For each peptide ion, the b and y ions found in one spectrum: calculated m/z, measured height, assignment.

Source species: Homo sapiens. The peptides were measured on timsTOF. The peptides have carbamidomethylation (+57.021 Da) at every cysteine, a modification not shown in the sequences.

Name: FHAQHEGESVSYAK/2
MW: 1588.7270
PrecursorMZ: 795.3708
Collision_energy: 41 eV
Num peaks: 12
285.135 100 b2
356.172 81 b3
468.245 60 y4
484.230 41 b4
621.289 51 b5
783.388 66 y7
807.353 49 b7
840.410 24 y8
969.452 40 y9
1106.511 68 y10
1209.528 47 b11
1372.592 51 b12

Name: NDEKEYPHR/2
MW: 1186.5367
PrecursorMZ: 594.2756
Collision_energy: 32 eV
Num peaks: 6
409.231 93 y3
572.294 62 y4
701.337 30 y5
779.321 83 b6
829.432 100 y6
958.474 38 y7

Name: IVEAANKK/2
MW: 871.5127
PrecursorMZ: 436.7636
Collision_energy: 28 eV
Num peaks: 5
460.288 27 y4
531.325 45 y5
660.367 27 y6
726.414 33 b7
759.436 100 y7

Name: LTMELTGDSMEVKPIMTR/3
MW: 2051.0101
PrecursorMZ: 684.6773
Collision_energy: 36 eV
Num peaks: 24
215.139 36 b2
276.167 13 y2
309.176 46 y5(2+)
407.207 41 y3
475.222 30 b4
487.279 25 y8(2+)
520.291 36 y4
552.799 35 y9(2+)
588.306 18 b5
596.315 41 y10(2+)
617.344 61 y5
653.828 50 y11(2+)
682.339 51 y12(2+)
732.863 60 y13(2+)
745.439 46 y6
746.375 14 b7
789.405 46 y14(2+)
844.507 13 y7
853.926 100 y15(2+)
919.446 39 y16(2+)
969.970 17 y17(2+)
973.550 28 y8
1104.590 31 y9
1306.649 18 y11

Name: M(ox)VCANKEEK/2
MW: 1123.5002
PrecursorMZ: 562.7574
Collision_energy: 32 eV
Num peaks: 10
276.155 37 y2
405.198 35 y3
407.142 100 b3
533.293 65 y4
647.336 53 y5
718.373 67 y6
849.359 52 b7
878.404 68 y7
977.472 40 y8
978.402 52 b8

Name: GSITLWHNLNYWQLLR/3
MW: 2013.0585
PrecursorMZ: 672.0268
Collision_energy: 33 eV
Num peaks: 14
359.193 60 b4
401.287 63 y3
529.346 24 y4
678.862 94 y10(2+)
715.425 100 y5
771.902 57 y11(2+)
828.444 79 y12(2+)
878.488 58 y6
878.968 76 y13(2+)
909.458 52 b8
935.510 44 y14(2+)
992.531 68 y7
1105.615 74 y8
1219.658 86 y9

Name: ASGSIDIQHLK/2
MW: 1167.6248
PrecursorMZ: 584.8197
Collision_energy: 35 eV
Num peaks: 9
260.197 39 y2
397.256 100 y3
525.314 62 y4
638.398 29 y5
753.425 81 y6
866.509 38 y7
953.541 24 y8
1010.563 50 y9
1097.595 16 y10

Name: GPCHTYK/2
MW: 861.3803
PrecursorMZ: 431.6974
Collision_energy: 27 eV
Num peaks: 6
310.176 100 y2
411.224 72 y3
452.171 61 b4
548.283 48 y4
553.219 50 b5
708.313 71 y5

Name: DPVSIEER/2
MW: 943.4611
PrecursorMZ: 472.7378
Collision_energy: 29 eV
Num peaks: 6
304.162 50 y2
433.204 37 y3
546.288 36 y4
633.320 100 y5
732.389 84 y6
829.441 52 y7

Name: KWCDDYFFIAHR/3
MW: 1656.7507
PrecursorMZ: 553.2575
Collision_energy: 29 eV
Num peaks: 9
312.178 73 y2
383.215 56 y3
496.299 49 y4
590.239 35 b4
643.367 41 y5
705.266 61 b5
790.436 76 y6
868.329 100 b6
1068.526 11 y8

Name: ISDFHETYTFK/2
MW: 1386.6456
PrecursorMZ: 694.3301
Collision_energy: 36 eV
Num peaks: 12
294.181 73 y2
463.219 12 b4
558.292 57 y4
600.278 31 b5
659.340 100 y5
729.320 91 b6
788.383 69 y6
925.441 77 y7
993.431 62 b8
1187.537 99 y9
1241.547 41 b10
1274.569 76 y10

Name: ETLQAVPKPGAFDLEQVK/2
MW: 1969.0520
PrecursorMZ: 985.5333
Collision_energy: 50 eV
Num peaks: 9
374.240 10 y3
472.240 57 b4
503.282 44 y4
543.277 100 b5
616.366 64 y5
642.346 54 b6
731.393 30 y6
1103.573 67 y10
1328.721 93 y12